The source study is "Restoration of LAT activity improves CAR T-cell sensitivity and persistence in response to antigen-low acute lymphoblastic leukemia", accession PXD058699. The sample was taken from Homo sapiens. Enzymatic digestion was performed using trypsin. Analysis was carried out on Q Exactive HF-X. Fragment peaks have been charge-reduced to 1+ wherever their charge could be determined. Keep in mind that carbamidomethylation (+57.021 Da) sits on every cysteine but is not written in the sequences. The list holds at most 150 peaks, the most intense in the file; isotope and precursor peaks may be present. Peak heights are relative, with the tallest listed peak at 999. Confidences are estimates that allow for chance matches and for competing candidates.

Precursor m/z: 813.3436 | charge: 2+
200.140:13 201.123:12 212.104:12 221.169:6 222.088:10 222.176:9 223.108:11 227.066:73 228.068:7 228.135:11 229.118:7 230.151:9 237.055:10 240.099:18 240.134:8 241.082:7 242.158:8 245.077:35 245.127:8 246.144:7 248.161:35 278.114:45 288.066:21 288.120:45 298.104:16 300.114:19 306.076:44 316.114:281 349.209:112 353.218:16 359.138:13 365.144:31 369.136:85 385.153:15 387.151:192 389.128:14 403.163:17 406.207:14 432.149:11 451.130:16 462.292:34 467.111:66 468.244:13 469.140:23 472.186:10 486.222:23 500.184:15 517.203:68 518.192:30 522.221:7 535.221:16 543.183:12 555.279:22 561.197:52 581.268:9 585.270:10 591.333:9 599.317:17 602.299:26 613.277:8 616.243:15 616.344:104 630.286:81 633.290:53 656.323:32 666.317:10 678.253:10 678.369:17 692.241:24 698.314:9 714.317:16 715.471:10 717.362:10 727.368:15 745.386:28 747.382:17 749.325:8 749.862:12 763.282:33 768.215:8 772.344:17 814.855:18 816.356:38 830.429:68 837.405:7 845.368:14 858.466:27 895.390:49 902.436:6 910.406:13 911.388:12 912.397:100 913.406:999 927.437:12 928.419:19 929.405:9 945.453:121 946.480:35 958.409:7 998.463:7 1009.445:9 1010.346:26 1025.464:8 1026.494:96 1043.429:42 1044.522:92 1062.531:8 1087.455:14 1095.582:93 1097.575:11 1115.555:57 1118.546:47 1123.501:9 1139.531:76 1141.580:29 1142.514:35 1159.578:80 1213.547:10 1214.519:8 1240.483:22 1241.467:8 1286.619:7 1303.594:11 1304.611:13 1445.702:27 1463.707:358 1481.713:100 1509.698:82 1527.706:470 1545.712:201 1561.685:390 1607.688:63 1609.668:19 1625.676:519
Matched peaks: y5 at 616.344, y7 +T[Phospho]D at 912.397, b3 +DSP at 300.114, b7 at 714.317, b9 +T[Phospho]D at 1010.346, y5-17 at 599.317, y9-18 at 1123.501, b10-98 at 1009.445
Rank 1: DSPQGQTT[Phospho]DPSERK
Estimated confidence: very weak
Next best: DS[Phospho]PQGQTTDPSERK, very weak